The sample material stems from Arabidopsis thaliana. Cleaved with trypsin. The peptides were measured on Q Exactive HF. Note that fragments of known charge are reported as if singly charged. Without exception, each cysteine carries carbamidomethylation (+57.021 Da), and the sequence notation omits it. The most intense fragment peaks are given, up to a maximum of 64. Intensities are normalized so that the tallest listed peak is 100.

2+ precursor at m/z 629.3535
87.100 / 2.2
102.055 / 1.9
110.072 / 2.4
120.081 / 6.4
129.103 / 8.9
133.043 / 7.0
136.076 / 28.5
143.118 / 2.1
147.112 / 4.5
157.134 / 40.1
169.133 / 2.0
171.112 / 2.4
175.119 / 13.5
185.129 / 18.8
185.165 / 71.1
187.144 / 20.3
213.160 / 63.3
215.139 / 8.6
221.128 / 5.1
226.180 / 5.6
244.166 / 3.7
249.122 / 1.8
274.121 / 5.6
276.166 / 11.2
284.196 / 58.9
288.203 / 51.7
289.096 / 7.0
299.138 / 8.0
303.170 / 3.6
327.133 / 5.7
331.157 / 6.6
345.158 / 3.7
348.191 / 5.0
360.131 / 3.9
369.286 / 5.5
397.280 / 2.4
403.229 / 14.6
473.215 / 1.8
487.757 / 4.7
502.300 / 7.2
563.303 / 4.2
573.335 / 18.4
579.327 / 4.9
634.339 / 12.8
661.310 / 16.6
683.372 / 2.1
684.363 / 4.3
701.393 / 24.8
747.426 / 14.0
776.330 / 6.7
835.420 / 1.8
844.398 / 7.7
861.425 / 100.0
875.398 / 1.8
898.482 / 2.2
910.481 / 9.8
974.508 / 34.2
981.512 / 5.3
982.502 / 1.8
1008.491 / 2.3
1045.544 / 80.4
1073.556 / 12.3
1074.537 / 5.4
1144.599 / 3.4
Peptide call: LVAICQAVDLR
ID confidence: 0.50
Not ruled out: LVALCQAVDLR, 0.50
Mass alone cannot separate the I and L versions.
Neutral mass: 1256.692 Da
Matched peaks, assuming the first:
- y1+, 175.12
- y2+, 288.20
- y3+, 403.23
- y4+, 502.30
- y5+, 573.34
- y6+, 701.39
- y7+, 861.43
- y8+, 974.51
- y8++, 487.76
- y9+, 1045.54
- b2+, 213.16
- b3+, 284.20
- b4+, 397.28
- y6-NH3+, 684.36
- y7-NH3+, 844.40
- a2+, 185.17
- a4+, 369.29
- int(VA-CO), 143.12
- int(AI-CO), 157.13
- int(VA), 171.11
- int(AI), 185.13
- int(IC), 274.12
- int(CQ), 289.10
- int(AIC), 345.16
- int(CQA), 360.13
- int(AICQ), 473.22
- Imm-C(cam), 133.04